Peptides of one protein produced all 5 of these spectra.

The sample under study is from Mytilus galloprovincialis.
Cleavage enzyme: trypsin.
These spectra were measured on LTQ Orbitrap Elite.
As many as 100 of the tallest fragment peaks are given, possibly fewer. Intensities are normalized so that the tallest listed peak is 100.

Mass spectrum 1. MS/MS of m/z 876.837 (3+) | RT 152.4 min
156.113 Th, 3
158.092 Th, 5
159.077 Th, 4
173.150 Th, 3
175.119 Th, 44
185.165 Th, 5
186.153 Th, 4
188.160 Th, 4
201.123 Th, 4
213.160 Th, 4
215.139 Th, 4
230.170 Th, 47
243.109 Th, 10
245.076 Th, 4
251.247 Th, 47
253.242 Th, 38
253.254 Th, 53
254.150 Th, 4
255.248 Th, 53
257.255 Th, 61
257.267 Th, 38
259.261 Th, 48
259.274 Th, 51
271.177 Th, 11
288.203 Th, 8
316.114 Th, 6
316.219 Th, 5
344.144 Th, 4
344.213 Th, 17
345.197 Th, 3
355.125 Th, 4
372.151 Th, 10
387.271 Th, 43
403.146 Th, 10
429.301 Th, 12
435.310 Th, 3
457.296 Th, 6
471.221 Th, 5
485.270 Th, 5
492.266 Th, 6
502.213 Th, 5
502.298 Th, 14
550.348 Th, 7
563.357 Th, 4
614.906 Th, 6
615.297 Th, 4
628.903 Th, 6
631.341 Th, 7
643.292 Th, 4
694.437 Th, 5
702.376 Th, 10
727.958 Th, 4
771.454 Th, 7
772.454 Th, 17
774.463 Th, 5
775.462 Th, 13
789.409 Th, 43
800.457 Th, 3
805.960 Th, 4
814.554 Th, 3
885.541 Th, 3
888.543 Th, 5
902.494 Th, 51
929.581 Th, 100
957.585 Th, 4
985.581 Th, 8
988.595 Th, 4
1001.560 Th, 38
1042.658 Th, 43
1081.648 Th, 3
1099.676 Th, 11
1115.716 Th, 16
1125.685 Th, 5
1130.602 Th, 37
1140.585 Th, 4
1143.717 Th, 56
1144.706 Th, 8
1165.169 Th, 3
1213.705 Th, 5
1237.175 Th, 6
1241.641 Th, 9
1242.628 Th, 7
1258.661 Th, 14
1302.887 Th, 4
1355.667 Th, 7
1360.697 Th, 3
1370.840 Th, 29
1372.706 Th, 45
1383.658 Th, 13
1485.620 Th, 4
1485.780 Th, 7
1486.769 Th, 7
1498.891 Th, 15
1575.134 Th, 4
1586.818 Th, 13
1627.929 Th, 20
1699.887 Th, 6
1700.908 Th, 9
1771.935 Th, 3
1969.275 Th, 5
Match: [TMT6plex]-NLK[TMT6plex]DLTINQEVLSAEDVIR, probability 99%
Identified fragments: 929.581 is b4, 1143.717 is b6, 902.494 is y8, 230.170 is cleaved tag, 1372.706 is y12, 175.119 is y1, 789.409 is y7, 387.271 is y3, 1042.658 is b5, 1001.560 is y9, 1130.602 is y10, 1370.840 is b8, 1627.929 is b10, 344.213 is b1, 1115.716 is a6, 1498.891 is b9, 1258.661 is y11, 502.298 is y4, 429.301 is a2, 271.177 is y2-NH3, 243.109 is int. NQ, 702.376 is y6, 403.146 is int. SAED, 372.151 is int. NQE, 1241.641 is y11-NH3, 288.203 is y2, 1485.780 is y13, 631.341 is y5, 1355.667 is y12-NH3, 628.903 is b7²⁺, 316.114 is int. AED, 457.296 is b2, 485.270 is y4-NH3, 471.221 is int. NQEV, 158.092 is y1-NH3, 185.165 is int. VL-CO, 316.219 is a1, 201.123 is int. LS, 563.357 is b6-H2O²⁺, 159.077 is int. SA, 805.960 is b10-NH3²⁺, 245.076 is int. ED, 213.160 is int. VL, 344.144 is int. EDV, 215.139 is int. LT, 814.554 is b3

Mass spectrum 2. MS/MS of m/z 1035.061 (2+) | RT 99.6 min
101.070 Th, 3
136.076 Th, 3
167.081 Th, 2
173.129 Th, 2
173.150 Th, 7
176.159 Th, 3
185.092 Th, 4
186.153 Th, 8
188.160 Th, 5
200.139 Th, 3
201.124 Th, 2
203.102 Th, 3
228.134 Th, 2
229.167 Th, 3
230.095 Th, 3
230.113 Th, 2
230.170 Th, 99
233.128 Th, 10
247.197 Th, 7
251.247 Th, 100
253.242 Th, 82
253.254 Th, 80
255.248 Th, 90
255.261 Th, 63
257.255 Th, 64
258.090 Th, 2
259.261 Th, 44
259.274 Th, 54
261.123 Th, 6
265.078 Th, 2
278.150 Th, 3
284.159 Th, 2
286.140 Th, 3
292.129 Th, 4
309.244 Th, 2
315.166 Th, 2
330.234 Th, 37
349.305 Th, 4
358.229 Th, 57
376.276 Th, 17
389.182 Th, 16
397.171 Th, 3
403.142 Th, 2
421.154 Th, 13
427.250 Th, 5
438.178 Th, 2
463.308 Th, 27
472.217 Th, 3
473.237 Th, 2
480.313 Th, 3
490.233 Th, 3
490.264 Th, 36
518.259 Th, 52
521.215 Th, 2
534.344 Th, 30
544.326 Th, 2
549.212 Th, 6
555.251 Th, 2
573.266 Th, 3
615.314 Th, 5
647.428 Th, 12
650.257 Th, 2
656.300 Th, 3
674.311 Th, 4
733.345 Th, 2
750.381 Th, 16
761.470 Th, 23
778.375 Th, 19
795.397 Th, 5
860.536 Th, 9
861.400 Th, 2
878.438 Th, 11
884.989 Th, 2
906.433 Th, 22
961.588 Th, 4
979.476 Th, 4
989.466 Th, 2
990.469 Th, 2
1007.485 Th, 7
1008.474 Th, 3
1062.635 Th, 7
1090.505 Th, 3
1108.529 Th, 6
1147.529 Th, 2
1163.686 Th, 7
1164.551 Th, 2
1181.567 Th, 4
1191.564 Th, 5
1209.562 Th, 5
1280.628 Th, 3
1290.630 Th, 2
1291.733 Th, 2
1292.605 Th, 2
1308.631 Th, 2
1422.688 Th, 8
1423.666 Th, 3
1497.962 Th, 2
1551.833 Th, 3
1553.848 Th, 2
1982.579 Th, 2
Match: [TMT6plex]-QC[Carbamidomethyl]PYQTTTVNIASK[TMT6plex], probability 99%
Identified fragments: 230.170 is cleaved tag, 358.229 is b1, 518.259 is b2, 330.234 is a1, 490.264 is a2, 534.344 is y3, 463.308 is y2, 761.470 is y5, 906.433 is b5, 778.375 is b4, 376.276 is y1, 389.182 is int. PYQ, 750.381 is a4, 421.154 is int. C[Carbamidomethyl]PY, 647.428 is y4, 878.438 is a5, 860.536 is y6, 1422.688 is b10, 1062.635 is y8, 1163.686 is y9, 1007.485 is b6, 549.212 is int. C[Carbamidomethyl]PYQ, 1108.529 is b7, 1191.564 is b8-H2O, 615.314 is b3, 961.588 is y7, 101.070 is Imm-Q, 490.233 is int. PYQT, 136.076 is Imm-Y, 315.166 is int. TVN, 1291.733 is y10, 1290.630 is b9-H2O, 989.466 is b6-H2O

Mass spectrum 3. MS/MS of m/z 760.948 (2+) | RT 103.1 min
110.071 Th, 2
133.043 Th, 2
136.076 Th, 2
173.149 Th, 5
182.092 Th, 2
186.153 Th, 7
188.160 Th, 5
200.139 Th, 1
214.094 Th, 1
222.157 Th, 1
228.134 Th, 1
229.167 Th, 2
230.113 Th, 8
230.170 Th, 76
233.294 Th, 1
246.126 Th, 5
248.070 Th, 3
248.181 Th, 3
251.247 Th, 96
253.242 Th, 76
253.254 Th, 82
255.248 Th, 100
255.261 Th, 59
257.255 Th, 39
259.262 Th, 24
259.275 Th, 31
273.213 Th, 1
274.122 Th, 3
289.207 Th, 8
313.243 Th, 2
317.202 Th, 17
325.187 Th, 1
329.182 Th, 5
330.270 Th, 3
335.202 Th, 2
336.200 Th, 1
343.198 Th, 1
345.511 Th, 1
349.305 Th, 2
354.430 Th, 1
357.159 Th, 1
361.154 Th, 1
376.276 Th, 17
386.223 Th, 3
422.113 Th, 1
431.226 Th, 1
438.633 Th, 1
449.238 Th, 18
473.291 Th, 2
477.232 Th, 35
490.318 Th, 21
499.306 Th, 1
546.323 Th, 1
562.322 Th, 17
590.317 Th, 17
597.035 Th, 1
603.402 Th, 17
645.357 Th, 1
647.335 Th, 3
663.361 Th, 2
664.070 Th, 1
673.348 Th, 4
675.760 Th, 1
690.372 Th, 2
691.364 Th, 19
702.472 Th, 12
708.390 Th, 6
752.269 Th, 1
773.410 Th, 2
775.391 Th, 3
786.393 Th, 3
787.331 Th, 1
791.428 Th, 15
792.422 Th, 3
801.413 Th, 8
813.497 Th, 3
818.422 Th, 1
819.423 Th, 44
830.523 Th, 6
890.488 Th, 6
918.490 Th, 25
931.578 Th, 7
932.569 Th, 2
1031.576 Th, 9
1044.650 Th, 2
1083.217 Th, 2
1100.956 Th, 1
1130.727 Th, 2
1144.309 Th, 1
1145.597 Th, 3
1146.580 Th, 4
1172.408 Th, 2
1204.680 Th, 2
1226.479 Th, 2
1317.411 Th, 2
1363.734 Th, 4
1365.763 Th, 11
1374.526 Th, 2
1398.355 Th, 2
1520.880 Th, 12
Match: [TMT6plex]-SC[Carbamidomethyl]ITQVINK[TMT6plex], probability 99%
Identified fragments: 230.170 is cleaved tag, 819.423 is b5, 477.232 is b2, 918.490 is b6, 490.318 is y2, 691.364 is b4, 449.238 is a2, 562.322 is a3, 603.402 is y3, 317.202 is b1, 590.317 is b3, 376.276 is y1, 791.428 is a5, 1520.880 is precursor, 702.472 is y4, 1031.576 is b7, 801.413 is b5-H2O, 289.207 is a1, 931.578 is y6, 830.523 is y5, 329.182 is int. TQV, 673.348 is b4-H2O, 813.497 is y5-NH3, 473.291 is y2-NH3, 1204.680 is y8, 133.043 is Imm-C(cam), 325.187 is int. ITQ-H2O, 343.198 is int. ITQ

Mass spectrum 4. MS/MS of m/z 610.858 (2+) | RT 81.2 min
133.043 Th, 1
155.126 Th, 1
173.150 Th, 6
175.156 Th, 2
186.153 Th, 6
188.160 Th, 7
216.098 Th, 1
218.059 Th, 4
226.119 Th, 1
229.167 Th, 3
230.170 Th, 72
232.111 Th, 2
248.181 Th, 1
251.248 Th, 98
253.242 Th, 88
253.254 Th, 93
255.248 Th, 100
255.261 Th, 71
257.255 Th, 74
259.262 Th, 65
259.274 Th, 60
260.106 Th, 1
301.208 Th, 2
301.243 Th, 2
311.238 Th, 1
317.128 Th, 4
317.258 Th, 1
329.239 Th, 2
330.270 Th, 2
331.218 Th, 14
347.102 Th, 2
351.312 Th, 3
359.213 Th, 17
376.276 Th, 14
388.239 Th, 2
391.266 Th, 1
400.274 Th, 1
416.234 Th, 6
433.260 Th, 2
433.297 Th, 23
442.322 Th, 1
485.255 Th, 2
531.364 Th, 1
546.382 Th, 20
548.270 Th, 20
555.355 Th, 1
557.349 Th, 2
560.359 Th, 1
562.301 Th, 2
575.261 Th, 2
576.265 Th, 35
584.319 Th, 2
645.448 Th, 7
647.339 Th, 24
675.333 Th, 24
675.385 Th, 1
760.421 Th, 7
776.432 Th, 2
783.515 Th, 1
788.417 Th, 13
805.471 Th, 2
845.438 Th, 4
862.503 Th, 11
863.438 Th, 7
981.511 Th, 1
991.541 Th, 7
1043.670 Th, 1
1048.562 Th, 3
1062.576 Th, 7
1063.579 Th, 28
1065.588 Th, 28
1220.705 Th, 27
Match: [TMT6plex]-EGC[Carbamidomethyl]VLGK[TMT6plex], probability 99%
Identified fragments: 230.170 is cleaved tag, 576.265 is b3, 1220.705 is precursor, 675.333 is b4, 647.339 is a4, 433.297 is y2, 548.270 is a3, 546.382 is y3, 359.213 is b1, 376.276 is y1, 331.218 is a1, 788.417 is b5, 862.503 is y6, 645.448 is y4, 760.421 is a5, 416.234 is b2, 845.438 is b6, 388.239 is a2, 133.043 is Imm-C(cam)

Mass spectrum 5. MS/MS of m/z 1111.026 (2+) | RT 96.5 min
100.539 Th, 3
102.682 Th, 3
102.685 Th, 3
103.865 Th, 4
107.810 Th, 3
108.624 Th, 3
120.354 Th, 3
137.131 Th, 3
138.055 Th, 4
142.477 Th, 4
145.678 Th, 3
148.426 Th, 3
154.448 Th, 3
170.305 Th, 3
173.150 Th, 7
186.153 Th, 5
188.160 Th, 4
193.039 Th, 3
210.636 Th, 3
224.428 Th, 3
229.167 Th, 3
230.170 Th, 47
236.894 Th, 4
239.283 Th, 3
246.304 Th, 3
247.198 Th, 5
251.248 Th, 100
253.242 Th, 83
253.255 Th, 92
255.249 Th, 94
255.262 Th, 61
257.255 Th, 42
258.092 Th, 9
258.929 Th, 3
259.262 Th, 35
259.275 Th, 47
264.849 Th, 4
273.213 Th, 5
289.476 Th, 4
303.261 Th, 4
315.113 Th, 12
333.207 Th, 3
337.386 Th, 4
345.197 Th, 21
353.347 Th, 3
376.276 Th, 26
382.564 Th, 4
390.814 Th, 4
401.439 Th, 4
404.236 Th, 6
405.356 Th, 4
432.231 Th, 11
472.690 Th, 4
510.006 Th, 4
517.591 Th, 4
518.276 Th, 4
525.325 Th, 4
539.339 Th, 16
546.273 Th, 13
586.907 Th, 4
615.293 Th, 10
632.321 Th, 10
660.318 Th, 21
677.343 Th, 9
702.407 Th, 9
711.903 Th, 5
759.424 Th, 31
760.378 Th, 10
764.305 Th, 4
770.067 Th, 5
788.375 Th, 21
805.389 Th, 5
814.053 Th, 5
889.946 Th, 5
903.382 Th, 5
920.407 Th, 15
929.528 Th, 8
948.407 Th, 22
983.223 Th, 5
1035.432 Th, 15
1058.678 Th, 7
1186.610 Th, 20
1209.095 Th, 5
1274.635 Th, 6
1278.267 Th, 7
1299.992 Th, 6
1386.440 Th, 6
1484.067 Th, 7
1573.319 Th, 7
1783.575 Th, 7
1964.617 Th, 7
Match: [TMT6plex]-DSNNQC[Carbamidomethyl]SPC[Carbamidomethyl]GIGYYK[TMT6plex], probability 99%
Identified fragments: 230.170 is cleaved tag, 759.424 is y4, 376.276 is y1, 948.407 is b6, 660.318 is b4, 345.197 is b1, 788.375 is b5, 1186.610 is y8, 539.339 is y2, 1035.432 is b7, 920.407 is a6, 546.273 is b3, 315.113 is int. PC[Carbamidomethyl]G, 432.231 is b2, 760.378 is a5, 632.321 is a4, 702.407 is y3, 929.528 is y6, 404.236 is a2, 518.276 is a3

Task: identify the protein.
Uncharacterized protein (MGAL_10B058600, A0A8B6F3H4).